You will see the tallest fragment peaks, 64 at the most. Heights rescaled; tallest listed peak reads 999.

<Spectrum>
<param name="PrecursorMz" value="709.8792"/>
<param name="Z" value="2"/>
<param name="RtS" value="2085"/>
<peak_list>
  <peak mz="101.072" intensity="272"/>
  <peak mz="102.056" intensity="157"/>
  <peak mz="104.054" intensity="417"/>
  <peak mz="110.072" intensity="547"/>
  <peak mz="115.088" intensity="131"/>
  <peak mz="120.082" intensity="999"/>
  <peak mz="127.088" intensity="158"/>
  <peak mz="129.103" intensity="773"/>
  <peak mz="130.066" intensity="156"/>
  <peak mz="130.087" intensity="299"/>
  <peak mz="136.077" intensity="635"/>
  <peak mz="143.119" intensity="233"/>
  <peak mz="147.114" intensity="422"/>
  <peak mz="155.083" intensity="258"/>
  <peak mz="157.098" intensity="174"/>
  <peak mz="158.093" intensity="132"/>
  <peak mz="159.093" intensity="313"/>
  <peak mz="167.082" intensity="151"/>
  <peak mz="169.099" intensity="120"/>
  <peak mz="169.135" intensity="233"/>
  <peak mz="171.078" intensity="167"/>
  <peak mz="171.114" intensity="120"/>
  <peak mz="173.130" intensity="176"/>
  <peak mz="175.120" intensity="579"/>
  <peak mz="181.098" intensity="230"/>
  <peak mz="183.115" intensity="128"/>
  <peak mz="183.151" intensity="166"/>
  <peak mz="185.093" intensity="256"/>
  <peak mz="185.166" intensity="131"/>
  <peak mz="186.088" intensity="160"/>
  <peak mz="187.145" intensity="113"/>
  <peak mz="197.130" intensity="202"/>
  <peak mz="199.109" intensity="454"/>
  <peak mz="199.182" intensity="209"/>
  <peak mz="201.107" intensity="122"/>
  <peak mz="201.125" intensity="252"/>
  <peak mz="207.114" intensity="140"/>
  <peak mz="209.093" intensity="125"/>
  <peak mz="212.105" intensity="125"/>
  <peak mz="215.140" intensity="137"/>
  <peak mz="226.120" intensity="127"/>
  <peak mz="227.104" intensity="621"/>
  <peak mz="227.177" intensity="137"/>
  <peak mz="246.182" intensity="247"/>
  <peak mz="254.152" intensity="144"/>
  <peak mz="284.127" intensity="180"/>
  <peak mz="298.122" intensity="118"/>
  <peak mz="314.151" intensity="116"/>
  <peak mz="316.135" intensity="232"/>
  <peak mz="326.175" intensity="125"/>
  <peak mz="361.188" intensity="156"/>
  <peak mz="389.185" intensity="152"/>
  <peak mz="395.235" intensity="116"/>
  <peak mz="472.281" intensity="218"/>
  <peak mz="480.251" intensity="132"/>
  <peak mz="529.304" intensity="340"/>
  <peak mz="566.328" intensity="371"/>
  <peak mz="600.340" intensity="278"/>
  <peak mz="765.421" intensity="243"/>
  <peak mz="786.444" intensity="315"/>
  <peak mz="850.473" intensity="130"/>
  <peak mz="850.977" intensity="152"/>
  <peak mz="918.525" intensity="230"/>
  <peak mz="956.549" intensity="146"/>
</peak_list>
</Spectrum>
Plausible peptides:
1. MPSFGISVAGPEVK - 99%
Chemical formula: C64H103N15O19S; Intensity explained: 36%; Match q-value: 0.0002; Organism: Rattus norvegicus; Observed mass: 1417.744 Da; Residues whose order the peaks leave open: M1-S3, G5-I6, S7-V8, P11-E12
Annotation:
* 102.056 = imm E
* 104.054 = imm M
* 120.082 = imm F
* 129.103 = y1-H2O
* 130.087 = y1-NH3
* 147.114 = y1
* 201.107 = a2
* 226.120 = internal AGP
* 246.182 = y2
* 284.127 = internal GPE
* 298.122 = b3-H2O
* 316.135 = b3
* 326.175 = internal PEV
* 389.185 = internal PSFG
* 472.281 = y4
* 529.304 = y5
* 600.340 = y6
* 786.444 = y8
* 956.549 = y10

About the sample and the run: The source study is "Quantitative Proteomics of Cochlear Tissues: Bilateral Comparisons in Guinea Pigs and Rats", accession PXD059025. The study covers Rattus norvegicus and Cavia porcellus. The sample: run type: fraction series; material: cochlea (whole tissue); health: healthy; extract: SDS-PAGE in-gel trypsin digest; fraction: gel slice 2. Protease for the digest: trypsin. How were the spectra acquired? On Q Exactive, using HCD.